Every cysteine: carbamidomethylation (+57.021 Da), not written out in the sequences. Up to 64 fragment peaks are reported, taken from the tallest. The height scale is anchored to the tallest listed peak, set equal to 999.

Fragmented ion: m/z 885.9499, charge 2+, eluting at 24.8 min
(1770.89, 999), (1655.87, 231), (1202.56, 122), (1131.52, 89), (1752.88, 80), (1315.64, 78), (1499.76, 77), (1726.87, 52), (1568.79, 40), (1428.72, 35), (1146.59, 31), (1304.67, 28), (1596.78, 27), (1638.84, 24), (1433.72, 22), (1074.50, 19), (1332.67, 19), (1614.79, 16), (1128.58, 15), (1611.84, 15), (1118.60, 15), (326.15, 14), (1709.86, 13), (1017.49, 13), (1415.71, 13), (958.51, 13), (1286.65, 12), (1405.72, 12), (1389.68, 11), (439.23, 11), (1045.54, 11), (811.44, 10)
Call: DRALLAGGGFSTWTYR [0.99]
Monoisotopic mass: 1769.8849 Da
Share of listed intensity explained: 91%
Cleavages seen: 15 of 15
Source protein: Exostosin-2 (EXT2, Q93063)
Measured neutral mass: 1769.885 Da
Marked peaks: 326.15 is b3-NH3, 439.23 is y3, 811.44 is b9, 958.51 is b10, 1017.49 is y8, 1045.54 is b11, 1074.50 is y9, 1118.60 is a12, 1128.58 is b12-H2O, 1131.52 is y10, 1146.59 is b12, 1202.56 is y11, 1304.67 is a13, 1315.64 is y12, 1332.67 is b13, 1405.72 is a14, 1415.71 is b14-H2O, 1428.72 is y13, 1433.72 is b14, 1499.76 is y14, 1568.79 is a15, 1596.78 is b15, 1638.84 is y15-NH3, 1655.87 is y15, 1770.89 is prec

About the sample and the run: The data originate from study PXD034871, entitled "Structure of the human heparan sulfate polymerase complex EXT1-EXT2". Organism: Homo sapiens. Purified EXT1-EXT2 complex separated by SDS-PAGE, in-gel trypsin digestion; nanoLC (Reprosil C18, 50 min gradient) coupled to Q Exactive Plus, data-dependent top-10 HCD, positive mode. The sample: strain: FreeStyle 293-F; material: purified recombinant protein complex (EXT1-EXT2); genotype: co-expression of N-terminally truncated EXT1 and EXT2 (His-tagged, secreted); extract: in-gel trypsin digest. Protease for the digest: trypsin.